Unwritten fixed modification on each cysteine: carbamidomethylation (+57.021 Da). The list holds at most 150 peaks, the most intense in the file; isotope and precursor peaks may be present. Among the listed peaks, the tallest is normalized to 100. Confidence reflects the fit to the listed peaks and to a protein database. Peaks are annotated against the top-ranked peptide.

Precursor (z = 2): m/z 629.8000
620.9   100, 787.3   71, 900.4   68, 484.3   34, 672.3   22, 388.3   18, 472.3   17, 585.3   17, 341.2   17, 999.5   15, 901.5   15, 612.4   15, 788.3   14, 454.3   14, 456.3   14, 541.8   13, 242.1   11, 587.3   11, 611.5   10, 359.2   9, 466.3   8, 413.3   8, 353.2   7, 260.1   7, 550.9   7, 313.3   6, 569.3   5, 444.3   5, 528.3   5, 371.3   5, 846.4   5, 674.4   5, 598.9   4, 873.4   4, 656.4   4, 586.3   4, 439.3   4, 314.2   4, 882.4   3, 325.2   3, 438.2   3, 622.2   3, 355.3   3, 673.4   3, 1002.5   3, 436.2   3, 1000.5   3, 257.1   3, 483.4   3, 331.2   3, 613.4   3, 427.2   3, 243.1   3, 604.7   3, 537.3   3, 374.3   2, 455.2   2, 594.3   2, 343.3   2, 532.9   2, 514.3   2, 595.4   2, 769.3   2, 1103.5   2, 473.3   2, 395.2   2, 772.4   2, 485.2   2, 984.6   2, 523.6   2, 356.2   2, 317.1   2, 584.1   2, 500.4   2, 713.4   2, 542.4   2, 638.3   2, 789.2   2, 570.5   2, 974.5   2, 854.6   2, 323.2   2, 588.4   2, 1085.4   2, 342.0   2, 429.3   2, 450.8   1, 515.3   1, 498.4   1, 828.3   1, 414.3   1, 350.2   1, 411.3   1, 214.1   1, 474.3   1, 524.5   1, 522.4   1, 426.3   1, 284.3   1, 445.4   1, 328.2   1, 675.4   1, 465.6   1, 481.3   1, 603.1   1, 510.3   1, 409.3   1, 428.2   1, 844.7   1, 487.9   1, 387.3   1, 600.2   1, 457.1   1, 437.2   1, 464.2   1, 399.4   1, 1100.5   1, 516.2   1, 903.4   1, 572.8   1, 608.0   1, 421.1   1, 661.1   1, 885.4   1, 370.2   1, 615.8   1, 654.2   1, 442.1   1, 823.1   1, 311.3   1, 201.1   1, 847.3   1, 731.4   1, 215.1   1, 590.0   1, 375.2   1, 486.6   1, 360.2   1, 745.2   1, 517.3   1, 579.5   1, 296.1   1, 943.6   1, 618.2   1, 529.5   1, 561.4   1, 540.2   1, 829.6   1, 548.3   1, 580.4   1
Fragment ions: 242.1 -> b3-H2O | 257.1 -> y2 | 260.1 -> b3 | 331.2 -> a4 | 341.2 -> b4-H2O | 359.2 -> b4 | 360.2 -> b4 13C | 395.2 -> y4-H2O | 413.3 -> y4 | 414.3 -> y4 13C | 444.3 -> a5 | 454.3 -> b5-H2O | 472.3 -> b5 | 473.3 -> b5 13C | 528.3 -> y5 | 541.8 -> y11-H2O 2+ | 550.9 -> y11 2+ | 569.3 -> b6-H2O | 570.5 -> b6-H2O 13C | 585.3 -> y6 | 586.3 -> y6 13C | 587.3 -> b6 | 588.4 -> b6 13C | 620.9 -> precursor-H2O 2+ | 656.4 -> b7-H2O | 672.3 -> y7 | 673.4 -> y7 13C | 674.4 -> b7 | 675.4 -> b7 13C | 769.3 -> y8-H2O | 787.3 -> y8 | 788.3 -> y8 13C | 846.4 -> b9 | 847.3 -> b9 13C | 882.4 -> y9-H2O | 900.4 -> y9 | 901.5 -> y9 13C | 999.5 -> y10 | 1000.5 -> y10 13C | 1002.5 -> b11 | 1103.5 -> b12
Candidate: TGTVIDSGDGVTH
Match confidence: very high, 99%
Other possibilities: none in contention
Elemental formula: C51H83N15O22 | Monoisotopic mass: 1257.5837 Da | Mass error: +1.4 ppm | Explained intensity: 64% | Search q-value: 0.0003 | Observed mass: 1257.585 Da | Order not fixed by the main ion series: T1-G2, G10-V11

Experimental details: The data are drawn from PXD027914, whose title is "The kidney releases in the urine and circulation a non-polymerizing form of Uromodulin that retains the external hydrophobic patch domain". The analysed material came from Homo sapiens. The sample: method: Orbitrap Fusion Lumos, chymotrypsin digest, CID. The proteins had been digested by chymotrypsin. Dissociation method: CID. Fragments were measured at unit resolution, so match them within 0.5 m/z.